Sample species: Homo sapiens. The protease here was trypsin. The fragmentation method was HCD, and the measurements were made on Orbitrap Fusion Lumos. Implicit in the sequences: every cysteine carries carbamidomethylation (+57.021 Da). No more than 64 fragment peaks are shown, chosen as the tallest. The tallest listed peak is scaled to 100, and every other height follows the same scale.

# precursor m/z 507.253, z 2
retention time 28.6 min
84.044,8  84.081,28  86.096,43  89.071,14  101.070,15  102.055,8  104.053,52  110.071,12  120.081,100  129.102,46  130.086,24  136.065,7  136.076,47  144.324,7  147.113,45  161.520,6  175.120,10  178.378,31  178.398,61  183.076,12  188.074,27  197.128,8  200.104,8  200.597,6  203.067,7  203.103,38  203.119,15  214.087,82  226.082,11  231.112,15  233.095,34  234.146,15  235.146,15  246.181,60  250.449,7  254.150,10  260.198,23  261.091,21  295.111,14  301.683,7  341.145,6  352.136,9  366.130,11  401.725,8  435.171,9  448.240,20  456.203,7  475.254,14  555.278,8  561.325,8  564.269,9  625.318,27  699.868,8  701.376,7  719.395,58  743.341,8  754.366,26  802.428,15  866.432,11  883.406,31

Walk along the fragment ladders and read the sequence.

Neutral precursor mass: 1012.491 Da, from m/z 507.253 at charge 2+.

y ions, from the C-terminus, starting at water plus a proton (19.018):
y1 147.113: +128.095 = K
y2 246.181: +99.068 = V
y4 448.240: +202.059 = maybe A + M, or D + S; order not shown
y5 561.325: +113.085 = L/I
y7 719.395: +158.070 = maybe A + S, or G + T; order not shown
y8 866.432: +147.037 = M(+15.99)
The whole peptide (MH+) lies 147.07 above the last y ion, matching F

b series, read from the N-terminus, beginning at a proton (1.007):
b2 295.111: +294.104 = maybe F + M(+15.99), or M + Y; order not shown
b3 352.136: +57.025 = G

Given the precursor mass, the b ion at 352.136 and the y ion at 561.325 break bonds that are 101.04 apart: T

Result: FM(ox)GTL<202.059>VK, incomplete where a mass is shown. Any L could be I.

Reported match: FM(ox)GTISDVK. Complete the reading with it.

The gap of 202.059 is SD, calculated 202.059.
Whole peptide: calculated 1012.490 Da, measured 1012.491.

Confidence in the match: 99%
Annotated peaks:
147.113,y1+
246.181,y2+
448.240,y4+
561.325,y5+
719.395,y7+
866.432,y8+
295.111,b2+
352.136,b3+
129.102,y1-H2O+
130.086,y1-NH3+
701.376,y7-H2O+
802.428,y8-CH4SO+
231.112,b2-CH4SO+
435.171,b4-H2O+
475.254,parent-CH4SO++
84.081,imm(K-NH3)
86.096,imm(L/I)
104.053,imm(M)
120.081,imm(F)